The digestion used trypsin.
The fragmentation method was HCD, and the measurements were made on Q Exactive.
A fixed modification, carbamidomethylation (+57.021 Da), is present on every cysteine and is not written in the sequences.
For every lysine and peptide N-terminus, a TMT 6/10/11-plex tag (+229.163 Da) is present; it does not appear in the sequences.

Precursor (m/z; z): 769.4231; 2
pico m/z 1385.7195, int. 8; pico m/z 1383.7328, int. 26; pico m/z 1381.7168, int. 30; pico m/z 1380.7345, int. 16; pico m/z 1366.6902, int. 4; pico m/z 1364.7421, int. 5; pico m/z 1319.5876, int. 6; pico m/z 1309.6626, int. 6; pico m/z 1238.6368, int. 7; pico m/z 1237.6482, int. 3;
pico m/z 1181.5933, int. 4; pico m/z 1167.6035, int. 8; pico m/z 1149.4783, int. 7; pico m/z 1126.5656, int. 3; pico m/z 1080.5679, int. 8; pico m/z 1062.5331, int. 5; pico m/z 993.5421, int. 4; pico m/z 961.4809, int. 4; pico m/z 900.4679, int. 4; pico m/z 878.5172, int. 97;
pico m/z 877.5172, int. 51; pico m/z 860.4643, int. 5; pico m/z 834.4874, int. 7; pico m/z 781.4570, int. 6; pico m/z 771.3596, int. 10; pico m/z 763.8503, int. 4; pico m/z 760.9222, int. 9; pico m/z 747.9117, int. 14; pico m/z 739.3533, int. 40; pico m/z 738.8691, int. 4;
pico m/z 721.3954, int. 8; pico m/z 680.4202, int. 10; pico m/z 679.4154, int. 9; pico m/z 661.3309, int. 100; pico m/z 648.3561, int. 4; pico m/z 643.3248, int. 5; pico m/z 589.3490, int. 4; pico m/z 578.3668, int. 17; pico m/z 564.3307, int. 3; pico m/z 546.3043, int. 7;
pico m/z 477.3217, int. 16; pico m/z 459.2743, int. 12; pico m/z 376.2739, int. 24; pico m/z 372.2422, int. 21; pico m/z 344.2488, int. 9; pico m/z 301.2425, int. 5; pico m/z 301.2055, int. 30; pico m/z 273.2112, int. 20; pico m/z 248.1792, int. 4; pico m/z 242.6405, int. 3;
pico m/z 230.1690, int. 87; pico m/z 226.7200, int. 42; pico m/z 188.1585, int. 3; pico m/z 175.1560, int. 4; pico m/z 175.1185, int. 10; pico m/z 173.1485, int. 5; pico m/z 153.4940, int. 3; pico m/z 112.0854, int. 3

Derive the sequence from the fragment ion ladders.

The precursor's neutral mass is 1536.832 Da, given m/z 769.4231 and charge 2+.

y ladder, starting at 19.018 for water plus a proton, read from the C-terminus:
y1 376.2739: +357.2561 = K(+229.16)
y2 477.3217: +101.0478 = T
y3 578.3668: +101.0451 = T
y4 679.4154: +101.0486 = T
y6 877.5172: +198.1018 = tentatively P + T, order unknown
y? 1237.6482: +360.1310 = residues left unassigned
What is left from the last y ion to MH+: 300.19 = A with the terminal +229.16

b series read N-terminus first; origin at a proton (1.007):
b1 301.2055: +300.1982 = A with the terminal +229.16
b2 372.2422: +71.0367 = A
b3 459.2743: +87.0321 = S
b4 546.3043: +87.0300 = S
b5 661.3309: +115.0266 = D

What the steps support is AASSD<198.1018>TTTK; they leave the rest open.

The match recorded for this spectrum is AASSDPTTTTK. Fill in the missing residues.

Gap 198.1018 -> PT (198.100)
Calculated mass 1536.840 Da; observed 1536.832 Da.

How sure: 0.99
Peak assignments: 230.1690: cleaved tag; 273.2112: a(1); 301.2055: b(1); 344.2488: a(2); 372.2422: b(2); 376.2739: y(1); 459.2743: b(3); 477.3217: y(2); 546.3043: b(4); 578.3668: y(3); 643.3248: b(5)-H2O; 661.3309: b(5); 679.4154: y(4); 877.5172: y(6); 1237.6482: y(10)